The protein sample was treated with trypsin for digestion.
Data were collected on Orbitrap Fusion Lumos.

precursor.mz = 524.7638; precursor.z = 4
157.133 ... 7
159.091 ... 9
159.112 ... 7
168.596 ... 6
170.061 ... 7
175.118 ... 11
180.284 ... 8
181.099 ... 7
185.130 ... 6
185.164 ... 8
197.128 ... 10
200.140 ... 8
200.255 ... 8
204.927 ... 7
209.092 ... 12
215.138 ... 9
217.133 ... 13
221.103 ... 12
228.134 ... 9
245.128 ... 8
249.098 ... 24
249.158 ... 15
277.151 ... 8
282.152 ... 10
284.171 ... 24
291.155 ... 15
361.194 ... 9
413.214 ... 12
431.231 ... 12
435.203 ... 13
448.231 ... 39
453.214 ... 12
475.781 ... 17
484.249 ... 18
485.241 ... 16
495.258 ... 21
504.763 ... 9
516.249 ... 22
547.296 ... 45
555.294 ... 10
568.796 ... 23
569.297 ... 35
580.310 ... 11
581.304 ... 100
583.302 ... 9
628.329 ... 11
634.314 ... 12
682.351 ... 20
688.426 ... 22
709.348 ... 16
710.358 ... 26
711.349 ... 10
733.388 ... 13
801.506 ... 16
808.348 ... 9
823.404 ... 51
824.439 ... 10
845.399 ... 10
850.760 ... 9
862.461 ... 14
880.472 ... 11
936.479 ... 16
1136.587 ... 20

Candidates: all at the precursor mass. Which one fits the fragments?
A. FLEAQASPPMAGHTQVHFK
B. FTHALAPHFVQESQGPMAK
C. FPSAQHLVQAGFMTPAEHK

Result: C, FPSAQHLVQAGFMTPAEHK.

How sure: 99%
Annotated peaks: 217.133 a2; 245.128 b2; 282.152 y5-18^2; 284.171 y2; 291.155 y5^2; 413.214 y3; 484.249 y4; 504.763 b9^2; 568.796 b11^2; 581.304 y5; 682.351 y6; 862.461 b8-18; 880.472 b8; 1136.587 b11